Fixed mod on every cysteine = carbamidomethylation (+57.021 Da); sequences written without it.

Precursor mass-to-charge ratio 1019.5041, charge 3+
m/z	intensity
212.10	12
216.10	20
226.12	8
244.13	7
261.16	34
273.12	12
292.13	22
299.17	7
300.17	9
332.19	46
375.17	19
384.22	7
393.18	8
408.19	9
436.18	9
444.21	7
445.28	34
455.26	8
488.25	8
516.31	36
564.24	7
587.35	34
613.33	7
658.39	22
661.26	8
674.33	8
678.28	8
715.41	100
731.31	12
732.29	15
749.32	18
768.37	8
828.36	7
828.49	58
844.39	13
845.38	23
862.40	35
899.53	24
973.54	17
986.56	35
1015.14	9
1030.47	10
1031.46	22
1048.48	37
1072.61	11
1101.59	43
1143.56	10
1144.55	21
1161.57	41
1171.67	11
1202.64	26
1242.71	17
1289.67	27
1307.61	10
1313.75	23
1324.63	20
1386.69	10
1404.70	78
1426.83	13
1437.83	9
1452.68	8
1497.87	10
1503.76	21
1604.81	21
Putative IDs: {"SQGYQNALWLYQTVDSTDSALGAAALANK": "99%"}
PTMs: none | Chemical formula: C134H206N36O46 | Error: +0.6 ppm | From protein: Slr1590 protein (slr1590, P72968) | Position in protein: 70-98 | Protein's organism: Synechocystis sp.
Assigned peaks:
212.10	12	unknown
216.10	20	b2
226.12	8	unknown
244.13	7	y2-NH3
261.16	34	y2
273.12	12	b3
292.13	22	internal YQ
299.17	7	internal NAL
300.17	9	internal LW
332.19	46	y3
375.17	19	internal YQT-H2O
384.22	7	unknown
393.18	8	internal YQT
408.19	9	a4
436.18	9	b4
444.21	7	internal QTVD
445.28	34	y4
455.26	8	unknown
488.25	8	unknown
516.31	36	y5
564.24	7	b5
587.35	34	y6
613.33	7	unknown
658.39	22	y7
661.26	8	b6-NH3
674.33	8	unknown
678.28	8	b6
715.41	100	y8
731.31	12	b7-H2O
732.29	15	b7-NH3
749.32	18	b7
768.37	8	unknown
828.36	7	unknown
828.49	58	y9
844.39	13	b8-H2O
845.38	23	b8-NH3
862.40	35	b8
899.53	24	y10
973.54	17	unknown
986.56	35	y11
1015.14	9	unknown
1030.47	10	b9-H2O
1031.46	22	b9-NH3
1048.48	37	b9
1072.61	11	unknown
1101.59	43	y12
1143.56	10	b10-H2O
1144.55	21	b10-NH3
1161.57	41	b10
1171.67	11	unknown
1202.64	26	y13
1242.71	17	unknown
1289.67	27	y14
1307.61	10	b11-NH3
1313.75	23	unknown
1324.63	20	b11
1386.69	10	y15-H2O
1404.70	78	y15
1426.83	13	unknown
1437.83	9	unknown
1452.68	8	b12
1497.87	10	unknown
1503.76	21	y16
1604.81	21	y17

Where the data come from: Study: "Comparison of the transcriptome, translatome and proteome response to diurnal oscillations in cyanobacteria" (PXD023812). The sample derives from Synechocystis sp. PCC 6803 substr. GT-I. Sample details: strain: PCC 6803 substrain GT-I; material: cells; medium: BG-11; setting: turbidostat photobioreactor, artificial day-night light regime, 7% CO2. Protease used: trypsin. Spectra were acquired by HCD fragmentation; the instrument was Q Exactive HF.